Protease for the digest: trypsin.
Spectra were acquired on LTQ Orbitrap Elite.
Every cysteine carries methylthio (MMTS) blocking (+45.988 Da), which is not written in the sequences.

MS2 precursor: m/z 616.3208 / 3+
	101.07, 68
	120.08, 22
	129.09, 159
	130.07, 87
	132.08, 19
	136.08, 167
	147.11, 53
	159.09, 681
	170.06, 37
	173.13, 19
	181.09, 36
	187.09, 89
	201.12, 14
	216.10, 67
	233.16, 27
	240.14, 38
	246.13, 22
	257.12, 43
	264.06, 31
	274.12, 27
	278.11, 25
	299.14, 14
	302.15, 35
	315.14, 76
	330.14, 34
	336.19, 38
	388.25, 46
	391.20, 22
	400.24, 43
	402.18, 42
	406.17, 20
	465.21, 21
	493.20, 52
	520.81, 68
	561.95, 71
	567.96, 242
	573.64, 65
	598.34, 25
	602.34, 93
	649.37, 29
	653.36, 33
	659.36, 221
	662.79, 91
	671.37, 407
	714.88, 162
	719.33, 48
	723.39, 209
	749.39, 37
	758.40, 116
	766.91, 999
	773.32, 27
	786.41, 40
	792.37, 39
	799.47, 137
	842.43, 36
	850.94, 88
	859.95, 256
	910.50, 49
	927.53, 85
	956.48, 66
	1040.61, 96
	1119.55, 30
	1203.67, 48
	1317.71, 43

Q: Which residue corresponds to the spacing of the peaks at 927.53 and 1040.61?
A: The observed gap, 113.08, agrees with the residue mass of leucine or isoleucine (L/I), 113.08.

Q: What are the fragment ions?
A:
- y1, 147.11
- y7, 671.37
- y7 2+, 336.19
- y8, 799.47
- y8 2+, 400.24
- y9, 927.53
- y10, 1040.61
- y10 2+, 520.81
- y11, 1203.67
- y11 2+, 602.34
- y12, 1317.71
- y12 2+, 659.36
- y13 2+, 723.39
- y14 2+, 766.91
- y15 2+, 859.95
- b3, 315.14
- b4, 402.18
- y7-H2O, 653.36
- y9-NH3, 910.50
- y13-NH3 2+, 714.88
- y14-NH3 2+, 758.40
- a2, 101.07
- internal-SQ, 216.10
- internal-NY, 278.11
- internal-SQN, 330.14
- internal-NYL, 391.20
- internal-QNY, 406.17
- internal-SQNY, 493.20
- Y immonium, 136.08
- W immonium, 159.09

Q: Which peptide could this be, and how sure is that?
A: GAWSQNYLQKPGEGALK
Posterior probability: 0.99
Also possible: none

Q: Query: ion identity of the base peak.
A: At m/z 766.91: y14 2+, corresponding to the last 14 residues (SQNYLQKPGEGALK), charge 2+.